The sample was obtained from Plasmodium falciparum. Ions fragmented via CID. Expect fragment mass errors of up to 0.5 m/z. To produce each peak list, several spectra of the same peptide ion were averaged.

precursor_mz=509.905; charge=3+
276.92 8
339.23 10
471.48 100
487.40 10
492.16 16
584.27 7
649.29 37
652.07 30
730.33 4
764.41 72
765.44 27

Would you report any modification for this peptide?
Yes, this peptide carries phosphorylation on S3.

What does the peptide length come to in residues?
Residue count: 11.

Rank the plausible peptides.
RLS(ph)FYDNYNKK, probability 90%; alternatively RLSFY(ph)DNYNKK, probability 5%

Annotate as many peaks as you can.
276.92 y4(2+)
339.23 b3-H3PO4
584.27 b4
649.29 b5-H3PO4 or y5-NH3
730.33 b5-NH3
764.41 b6-H3PO4
765.44 b6-H3PO4 isotope